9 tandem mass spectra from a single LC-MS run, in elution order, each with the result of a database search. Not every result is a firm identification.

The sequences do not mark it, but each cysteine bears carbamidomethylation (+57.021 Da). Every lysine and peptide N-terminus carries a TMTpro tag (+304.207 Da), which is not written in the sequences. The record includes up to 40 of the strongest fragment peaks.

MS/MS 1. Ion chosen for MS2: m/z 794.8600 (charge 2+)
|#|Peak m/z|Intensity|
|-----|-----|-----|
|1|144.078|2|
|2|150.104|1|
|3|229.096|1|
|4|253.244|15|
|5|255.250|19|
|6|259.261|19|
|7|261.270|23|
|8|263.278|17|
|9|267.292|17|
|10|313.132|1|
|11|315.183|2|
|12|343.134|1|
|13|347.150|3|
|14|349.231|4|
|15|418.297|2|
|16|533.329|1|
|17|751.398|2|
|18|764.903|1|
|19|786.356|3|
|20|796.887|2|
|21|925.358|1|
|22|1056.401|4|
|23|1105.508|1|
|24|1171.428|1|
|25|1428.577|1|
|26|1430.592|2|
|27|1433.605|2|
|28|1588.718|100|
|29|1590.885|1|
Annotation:
m/z 925.358: y(8)
m/z 1056.401: y(9)
m/z 1171.428: y(10)
m/z 418.297: b(1)
m/z 533.329: b(2)
m/z 751.398: b(4)
m/z 786.356: precursor-17^2+
m/z 1588.718: precursor
Putative peptide: IDMSSNNGCMR, fairly high, 90%
Elemental formula: C55[13C]7H106N18[15N]2O22S3
Mass error: -4.6 ppm

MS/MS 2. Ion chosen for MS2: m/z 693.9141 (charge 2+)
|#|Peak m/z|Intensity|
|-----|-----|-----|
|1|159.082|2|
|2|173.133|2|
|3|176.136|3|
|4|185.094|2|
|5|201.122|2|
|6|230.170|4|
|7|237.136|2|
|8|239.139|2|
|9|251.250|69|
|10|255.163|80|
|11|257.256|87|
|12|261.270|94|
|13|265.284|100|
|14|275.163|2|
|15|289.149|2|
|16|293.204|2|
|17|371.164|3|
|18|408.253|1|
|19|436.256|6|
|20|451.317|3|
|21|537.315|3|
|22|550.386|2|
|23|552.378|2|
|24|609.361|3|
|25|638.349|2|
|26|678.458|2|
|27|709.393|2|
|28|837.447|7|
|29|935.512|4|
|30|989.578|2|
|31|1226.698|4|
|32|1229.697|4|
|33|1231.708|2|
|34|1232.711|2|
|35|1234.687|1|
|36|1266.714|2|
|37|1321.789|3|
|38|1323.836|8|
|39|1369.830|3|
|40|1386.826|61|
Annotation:
m/z 451.317: y(1)
m/z 550.386: y(2)
m/z 678.458: y(3)
m/z 436.256: b(1)
m/z 638.349: b(3)
m/z 709.393: b(4)
m/z 837.447: b(5)
m/z 408.253: a(1)
m/z 1386.826: precursor
Putative peptide: MTTAQVK, fairly high, 90%
Elemental formula: C48[13C]14H109N11[15N]4O17S
Mass error: -4.4 ppm

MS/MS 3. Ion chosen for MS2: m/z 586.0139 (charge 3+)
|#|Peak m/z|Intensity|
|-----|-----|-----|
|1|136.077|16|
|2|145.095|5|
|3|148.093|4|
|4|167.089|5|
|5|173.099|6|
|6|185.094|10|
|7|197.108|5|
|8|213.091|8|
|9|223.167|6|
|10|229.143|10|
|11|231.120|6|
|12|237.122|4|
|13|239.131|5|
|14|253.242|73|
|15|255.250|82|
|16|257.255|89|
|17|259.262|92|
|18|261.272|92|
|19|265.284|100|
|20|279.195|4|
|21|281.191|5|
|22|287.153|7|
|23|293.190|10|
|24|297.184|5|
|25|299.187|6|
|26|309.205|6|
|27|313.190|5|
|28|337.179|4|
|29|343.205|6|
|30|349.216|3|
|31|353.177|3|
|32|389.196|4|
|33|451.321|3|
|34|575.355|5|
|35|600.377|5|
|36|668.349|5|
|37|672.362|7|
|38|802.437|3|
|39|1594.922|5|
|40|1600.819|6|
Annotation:
m/z 451.321: y(1)
m/z 309.205: b(3)^2+
m/z 600.377: b(3)-17
m/z 349.216: b(4)-17^2+
m/z 136.077: imm Y
Putative peptide: VGRPDEIYAK, low, 60%

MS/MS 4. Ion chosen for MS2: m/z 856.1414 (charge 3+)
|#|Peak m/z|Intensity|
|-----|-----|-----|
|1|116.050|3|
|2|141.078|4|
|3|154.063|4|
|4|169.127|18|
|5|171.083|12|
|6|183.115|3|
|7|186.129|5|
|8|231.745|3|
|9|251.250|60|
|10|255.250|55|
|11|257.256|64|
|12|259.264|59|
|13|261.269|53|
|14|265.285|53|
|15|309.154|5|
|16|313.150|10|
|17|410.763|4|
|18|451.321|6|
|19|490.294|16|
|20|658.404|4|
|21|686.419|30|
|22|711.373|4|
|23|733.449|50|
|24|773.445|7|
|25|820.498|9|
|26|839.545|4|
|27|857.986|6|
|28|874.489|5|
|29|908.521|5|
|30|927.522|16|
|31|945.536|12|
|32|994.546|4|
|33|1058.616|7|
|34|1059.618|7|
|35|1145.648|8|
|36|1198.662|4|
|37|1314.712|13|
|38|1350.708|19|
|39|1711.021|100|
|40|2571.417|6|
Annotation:
m/z 451.321: y(1)
m/z 733.449: y(4)
m/z 820.498: y(5)
m/z 994.546: y(7)
m/z 1350.708: y(11)
m/z 711.373: y(12)^2+
m/z 490.294: b(2)
m/z 686.419: b(4)
m/z 773.445: b(5)
m/z 874.489: b(6)
m/z 945.536: b(7)
m/z 1058.616: b(8)
m/z 1145.648: b(9)
m/z 927.522: b(7)-18
m/z 1198.662: b(10)-18
m/z 1059.618: b(8) iso1
Putative peptide: GQPVSTAISAPSTASSSPGQK, high, 99%
Elemental formula: C97[13C]14H186N26[15N]4O38
Mass error: +5.0 ppm

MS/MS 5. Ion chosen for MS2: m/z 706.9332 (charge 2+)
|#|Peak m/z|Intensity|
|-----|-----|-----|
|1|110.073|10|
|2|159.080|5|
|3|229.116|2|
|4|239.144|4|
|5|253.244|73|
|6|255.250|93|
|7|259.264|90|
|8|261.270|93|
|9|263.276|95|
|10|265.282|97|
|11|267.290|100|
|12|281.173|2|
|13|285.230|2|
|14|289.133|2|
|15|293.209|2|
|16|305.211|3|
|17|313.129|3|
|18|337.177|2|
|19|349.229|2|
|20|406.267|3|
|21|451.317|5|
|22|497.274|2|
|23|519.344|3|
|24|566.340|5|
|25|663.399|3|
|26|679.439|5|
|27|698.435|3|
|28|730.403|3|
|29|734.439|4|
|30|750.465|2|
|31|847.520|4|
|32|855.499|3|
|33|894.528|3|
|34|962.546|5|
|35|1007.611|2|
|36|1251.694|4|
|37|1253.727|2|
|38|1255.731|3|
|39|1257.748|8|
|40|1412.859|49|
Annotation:
m/z 451.317: y(1)
m/z 566.340: y(2)
m/z 679.439: y(3)
m/z 750.465: y(4)
m/z 894.528: y(6)
m/z 1007.611: y(7)
m/z 406.267: b(1)
m/z 519.344: b(2)
m/z 663.399: b(4)
m/z 734.439: b(5)
m/z 847.520: b(6)
m/z 962.546: b(7)
m/z 1412.859: precursor
Putative peptide: TLGSAIDK, fairly high, 90%
Elemental formula: C50[13C]14H111N11[15N]4O19
Mass error: -0.9 ppm

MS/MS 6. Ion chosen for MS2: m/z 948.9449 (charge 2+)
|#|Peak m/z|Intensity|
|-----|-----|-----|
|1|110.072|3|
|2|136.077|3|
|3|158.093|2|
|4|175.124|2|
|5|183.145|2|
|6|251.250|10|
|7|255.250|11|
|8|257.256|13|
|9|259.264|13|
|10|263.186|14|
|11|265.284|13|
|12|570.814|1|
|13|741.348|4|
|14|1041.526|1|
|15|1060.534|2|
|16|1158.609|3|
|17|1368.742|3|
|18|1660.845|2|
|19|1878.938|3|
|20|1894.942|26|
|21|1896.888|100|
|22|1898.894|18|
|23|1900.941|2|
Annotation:
m/z 158.093: y(1)-17
m/z 1896.888: precursor
m/z 136.077: imm Y
Putative peptide: AGQTTYSGVMDCFR, low, 60%

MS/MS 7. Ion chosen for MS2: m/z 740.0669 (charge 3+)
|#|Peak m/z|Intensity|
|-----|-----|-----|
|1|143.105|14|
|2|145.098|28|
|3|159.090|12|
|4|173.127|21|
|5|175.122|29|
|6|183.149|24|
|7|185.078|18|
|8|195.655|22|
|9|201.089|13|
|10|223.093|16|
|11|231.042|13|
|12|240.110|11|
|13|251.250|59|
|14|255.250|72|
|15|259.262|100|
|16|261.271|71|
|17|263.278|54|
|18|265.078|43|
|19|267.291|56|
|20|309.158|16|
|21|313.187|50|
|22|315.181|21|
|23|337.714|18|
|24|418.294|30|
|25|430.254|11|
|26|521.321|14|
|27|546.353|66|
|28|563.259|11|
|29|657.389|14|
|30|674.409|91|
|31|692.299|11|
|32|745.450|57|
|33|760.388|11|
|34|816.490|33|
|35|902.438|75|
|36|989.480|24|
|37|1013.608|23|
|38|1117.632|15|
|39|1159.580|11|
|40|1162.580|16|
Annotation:
m/z 175.122: y(1)
m/z 563.259: y(4)
m/z 692.299: y(5)
m/z 902.438: y(7)
m/z 989.480: y(8)
m/z 1159.580: y(10)
m/z 418.294: b(1)
m/z 546.353: b(2)
m/z 674.409: b(3)
m/z 745.450: b(4)
m/z 816.490: b(5)
m/z 657.389: b(3)-17
Putative peptide: IQQAAATAGLSPIELCDR, high, 99%
Elemental formula: C88[13C]7H161N25[15N]2O31S
Mass error: +1.8 ppm

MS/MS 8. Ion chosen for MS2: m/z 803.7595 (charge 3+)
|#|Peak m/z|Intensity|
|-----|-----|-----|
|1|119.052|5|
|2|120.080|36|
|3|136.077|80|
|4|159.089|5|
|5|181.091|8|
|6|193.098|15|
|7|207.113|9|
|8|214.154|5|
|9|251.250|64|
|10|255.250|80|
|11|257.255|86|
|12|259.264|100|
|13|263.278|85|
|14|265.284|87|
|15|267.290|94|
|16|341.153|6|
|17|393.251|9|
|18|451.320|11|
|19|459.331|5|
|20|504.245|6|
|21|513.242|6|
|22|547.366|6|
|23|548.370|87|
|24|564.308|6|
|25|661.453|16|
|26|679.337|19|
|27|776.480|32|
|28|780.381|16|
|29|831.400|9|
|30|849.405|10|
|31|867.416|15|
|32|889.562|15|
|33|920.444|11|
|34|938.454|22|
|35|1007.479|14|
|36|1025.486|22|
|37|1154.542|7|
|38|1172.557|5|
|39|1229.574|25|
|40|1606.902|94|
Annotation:
m/z 451.320: y(1)
m/z 548.370: y(2)
m/z 661.453: y(3)
m/z 776.480: y(4)
m/z 889.562: y(5)
m/z 564.308: b(2)
m/z 679.337: b(3)
m/z 780.381: b(4)
m/z 867.416: b(5)
m/z 938.454: b(6)
m/z 1025.486: b(7)
m/z 1172.557: b(8)
m/z 1229.574: b(9)
m/z 849.405: b(5)-18
m/z 920.444: b(6)-18
m/z 1007.479: b(7)-18
m/z 1154.542: b(8)-18
m/z 120.080: imm F
m/z 136.077: imm Y
Putative peptide: MQDTSASFGYQLDLPK, high, 99%
Elemental formula: C95[13C]14H171N21[15N]4O33S
Mass error: +1.0 ppm

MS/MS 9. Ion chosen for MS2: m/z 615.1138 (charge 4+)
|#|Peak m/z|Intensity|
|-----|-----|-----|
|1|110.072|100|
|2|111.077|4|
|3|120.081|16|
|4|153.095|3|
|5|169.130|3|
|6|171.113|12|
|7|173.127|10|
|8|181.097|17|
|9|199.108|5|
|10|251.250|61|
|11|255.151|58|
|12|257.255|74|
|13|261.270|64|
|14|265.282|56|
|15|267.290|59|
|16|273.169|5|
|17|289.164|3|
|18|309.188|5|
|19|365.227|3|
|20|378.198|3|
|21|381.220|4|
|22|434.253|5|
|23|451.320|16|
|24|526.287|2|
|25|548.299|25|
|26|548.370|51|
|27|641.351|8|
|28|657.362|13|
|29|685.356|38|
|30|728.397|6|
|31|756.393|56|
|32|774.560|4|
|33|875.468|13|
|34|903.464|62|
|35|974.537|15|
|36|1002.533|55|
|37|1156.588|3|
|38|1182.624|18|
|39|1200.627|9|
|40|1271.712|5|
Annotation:
m/z 451.320: y(1)
m/z 548.370: y(2)
m/z 434.253: b(1)
m/z 548.299: b(2)
m/z 685.356: b(3)
m/z 756.393: b(4)
m/z 903.464: b(5)
m/z 1002.533: b(6)
m/z 1200.627: b(8)
m/z 1182.624: b(8)-18
m/z 641.351: b(9)-18^2+
m/z 657.362: a(3)
m/z 728.397: a(4)
m/z 875.468: a(5)
m/z 974.537: a(6)
m/z 171.113: internal PT-28
m/z 181.097: internal PT-18
m/z 199.108: internal PT
m/z 526.287: internal PTVLD
m/z 110.072: imm H
m/z 120.081: imm F
m/z 111.077: imm H iso1
Putative peptide: ENHAFVPTVLDGVLLPK, high, 99%
Elemental formula: C102[13C]14H187N23[15N]4O30
Mass error: -1.1 ppm

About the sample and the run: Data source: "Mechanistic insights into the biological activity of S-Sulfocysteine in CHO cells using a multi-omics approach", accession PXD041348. Species of origin: Cricetulus griseus. The peptides result from digestion with trypsin. What were the spectra measured on? timsTOF Pro.